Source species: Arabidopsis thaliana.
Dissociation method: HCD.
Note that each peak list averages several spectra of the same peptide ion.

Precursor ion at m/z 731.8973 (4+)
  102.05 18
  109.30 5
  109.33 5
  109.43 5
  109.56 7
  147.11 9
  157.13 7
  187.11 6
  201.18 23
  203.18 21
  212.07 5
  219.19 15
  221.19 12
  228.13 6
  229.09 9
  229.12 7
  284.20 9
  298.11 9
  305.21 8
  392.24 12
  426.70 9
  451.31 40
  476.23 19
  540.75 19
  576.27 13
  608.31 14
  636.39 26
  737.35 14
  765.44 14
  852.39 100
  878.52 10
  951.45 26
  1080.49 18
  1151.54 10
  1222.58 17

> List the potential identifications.
1. [iTRAQ8plex]-SSEEDVEAAIVALNNSLLEGQK[iTRAQ8plex] | firm

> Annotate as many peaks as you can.
102.05 imm. E | 228.13 int. LN | 229.09 int. NN | 229.12 int. VE | 284.20 int. AIV | 305.21 cleaved tag | 392.24 b1 | 451.31 y1 | 608.31 b3 | 636.39 y3 | 737.35 b4 | 765.44 y4 | 852.39 b5 | 878.52 y5 | 951.45 b6 | 1080.49 b7 | 1151.54 b8 | 1222.58 b9

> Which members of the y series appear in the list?
y1, y3, y4 and y5.

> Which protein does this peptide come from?
Small ribosomal subunit protein cS22 (PSRP2, Q8VYM4), residues 226 to 247.